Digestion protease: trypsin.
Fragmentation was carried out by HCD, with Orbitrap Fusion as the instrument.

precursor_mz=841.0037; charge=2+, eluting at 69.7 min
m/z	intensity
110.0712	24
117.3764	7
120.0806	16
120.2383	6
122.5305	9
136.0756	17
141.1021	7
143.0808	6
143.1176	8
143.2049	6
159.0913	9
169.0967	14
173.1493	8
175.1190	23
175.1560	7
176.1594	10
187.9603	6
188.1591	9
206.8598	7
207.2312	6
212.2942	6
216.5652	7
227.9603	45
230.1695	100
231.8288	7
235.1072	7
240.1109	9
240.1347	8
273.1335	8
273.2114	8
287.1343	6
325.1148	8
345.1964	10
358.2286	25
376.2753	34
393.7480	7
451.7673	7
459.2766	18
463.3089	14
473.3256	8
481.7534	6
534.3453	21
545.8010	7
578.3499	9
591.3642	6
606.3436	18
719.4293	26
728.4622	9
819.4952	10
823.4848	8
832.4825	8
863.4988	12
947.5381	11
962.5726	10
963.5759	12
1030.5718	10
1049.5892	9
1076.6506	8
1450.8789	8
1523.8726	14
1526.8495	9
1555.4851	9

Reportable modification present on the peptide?
Affirmative: a TMT 6/10/11-plex tag on the N-terminus and a TMT 6/10/11-plex tag on K11.

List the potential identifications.
[TMT6plex]-QTFIVETVASK[TMT6plex]
Conf.: confident, 99%

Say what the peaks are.
120.0806 -> imm(F), 230.1695 -> cleaved tag, 358.2286 -> b1, 376.2753 -> y1, 459.2766 -> b2, 463.3089 -> y2, 534.3453 -> y3, 578.3499 -> a3, 606.3436 -> b3, 719.4293 -> b4, 832.4825 -> precursor-NH3++, 863.4988 -> y6, 947.5381 -> b6, 962.5726 -> y7, 1030.5718 -> b7-H2O

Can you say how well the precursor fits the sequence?
The computed m/z is 841.0005; the error is therefore +3.9 ppm.